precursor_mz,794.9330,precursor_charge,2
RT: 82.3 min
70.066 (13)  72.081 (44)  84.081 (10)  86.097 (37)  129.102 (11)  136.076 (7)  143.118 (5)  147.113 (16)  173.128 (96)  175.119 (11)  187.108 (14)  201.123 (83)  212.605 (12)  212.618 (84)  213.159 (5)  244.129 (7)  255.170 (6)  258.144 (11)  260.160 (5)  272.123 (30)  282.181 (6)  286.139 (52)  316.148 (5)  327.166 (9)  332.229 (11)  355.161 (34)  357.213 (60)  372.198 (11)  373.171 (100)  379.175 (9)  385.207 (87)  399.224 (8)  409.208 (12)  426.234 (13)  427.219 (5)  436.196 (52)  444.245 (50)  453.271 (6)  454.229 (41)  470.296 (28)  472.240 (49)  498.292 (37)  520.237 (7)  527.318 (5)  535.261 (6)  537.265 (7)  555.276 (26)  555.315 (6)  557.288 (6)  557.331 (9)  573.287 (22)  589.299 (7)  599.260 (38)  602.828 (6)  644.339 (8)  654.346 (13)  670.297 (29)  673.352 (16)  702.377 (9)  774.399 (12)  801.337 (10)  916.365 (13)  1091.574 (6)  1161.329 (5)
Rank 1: LGDVIGFITPEDGKK, 0.99
Mass error: +0.4 ppm
Intensity explained: 39%
Source protein: assimilatory sulfite reductase (NADPH) (CNAG_05070, J9VNZ3)
Location: 1062-1076
Organism: Cryptococcus neoformans
Measured neutral mass: 1587.851 Da
Annotation: 70.07 = Imm-P | 72.08 = Imm-V | 84.08 = Imm-K-NH3 | 86.10 = Imm-L/I | 129.10 = y1-H2O | 143.12 = a2 | 147.11 = y1 | 258.14 = a3 | 272.12 = int. GDV | 286.14 = b3 | 332.23 = y3 | 357.21 = a4 | 385.21 = b4 | 444.25 = y8^2+ | 470.30 = a5 | 498.29 = b5 | 527.32 = a6 | 555.32 = b6 | 602.83 = y11^2+ | 673.35 = y6 | 702.38 = b7 | 774.40 = y7 | 1091.57 = y10

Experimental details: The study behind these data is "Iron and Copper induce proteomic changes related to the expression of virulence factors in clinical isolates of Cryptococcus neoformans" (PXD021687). Species of origin: Cryptococcus neoformans VNI. Sample conditions: strain: clinical isolate 2807 (VNI); material: cytoplasmic protein extract of yeast cells; medium: minimal medium. Cleaved with trypsin. Recorded on Q Exactive HF.